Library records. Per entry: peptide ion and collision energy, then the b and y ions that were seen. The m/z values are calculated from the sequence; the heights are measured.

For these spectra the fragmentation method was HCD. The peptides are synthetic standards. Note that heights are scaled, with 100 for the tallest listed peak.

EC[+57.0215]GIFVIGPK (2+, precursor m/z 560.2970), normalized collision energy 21
660.408(100) [y6]
830.513(45) [y8]
301.187(24) [y3]
513.340(21) [y5]
414.271(16) [y4]
290.081(14) [b2]
495.776(6) [y9(2+)]
773.492(6) [y7]
460.186(4) [b4]
244.166(3) [y2]
347.102(3) [b3]
415.760(2) [y8(2+)]

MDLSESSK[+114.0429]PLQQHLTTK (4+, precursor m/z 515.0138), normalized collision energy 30
533.306(100) [y9(2+)]
849.444(52) [y14(2+)]
741.407(41) [y12(2+)]
1065.605(40) [y9]
247.075(31) [b2]
654.375(21) [y10(2+)]
147.113(19) [y1]
697.891(18) [y11(2+)]
805.928(18) [y13(2+)]
855.468(17) [y7]
727.410(15) [y6]
566.632(13) [y14(3+)]
599.351(12) [y5]
604.327(12) [y15(3+)]
349.208(11) [y3]
355.873(11) [y9(3+)]
248.160(10) [y2]
462.292(10) [y4]
545.248(8) [b9(2+)]
494.607(7) [y12(3+)]
360.159(6) [b3]
436.586(5) [y10(3+)]
642.669(5) [y16(3+)]
484.780(4) [y8(2+)]
968.552(4) [y8]
570.282(3) [b14(3+)]

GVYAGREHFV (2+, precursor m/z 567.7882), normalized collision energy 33
978.479(100) [y8]
815.416(86) [y7]
870.422(63) [b8]
744.379(56) [y6]
489.743(48) [y8(2+)]
435.714(36) [b8(2+)]
265.155(31) [y2]
320.160(21) [b3]
157.097(20) [b2]
733.363(18) [b7]
509.249(14) [b9(2+)]
408.212(9) [y7(2+)]
402.214(6) [y3]
604.320(6) [b6]
687.357(6) [y5]
539.277(4) [y9(2+)]
118.086(2) [y1]
391.198(2) [b4]
448.219(2) [b5]
372.693(1) [y6(2+)]
531.256(1) [y4]
1017.490(1) [b9]

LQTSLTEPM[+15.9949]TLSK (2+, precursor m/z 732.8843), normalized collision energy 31
242.150(100) [b2]
692.365(85) [y6]
1223.619(55) [y11]
922.455(52) [y8]
1122.571(25) [y10]
343.198(20) [b3]
821.407(20) [y7]
1035.539(17) [y9]
234.145(15) [y2]
448.277(10) [y4]
147.113(7) [y1]
347.229(6) [y3]
430.230(5) [b4]
543.314(3) [b5]
676.342(3) [y12(2+)]
595.312(2) [y5]
518.273(1) [y9(2+)]
773.404(1) [b7]

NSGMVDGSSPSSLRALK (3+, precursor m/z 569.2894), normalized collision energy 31
609.328(100) [y12(2+)]
871.536(68) [y8]
658.862(67) [y13(2+)]
551.814(56) [y11(2+)]
752.893(50) [y15(2+)]
202.082(47) [b2]
259.104(38) [b3]
436.272(33) [y8(2+)]
724.382(19) [y14(2+)]
479.788(17) [y9(2+)]
958.568(17) [y9]
1217.648(17) [y12]
147.113(15) [y1]
796.409(13) [y16(2+)]
1102.621(12) [y11]
390.144(10) [b4]
774.483(10) [y7]
687.451(9) [y6]
523.304(7) [y10(2+)]
1045.600(7) [y10]
487.335(6) [y4]
331.234(3) [y3]
260.197(2) [y2]
600.419(2) [y5]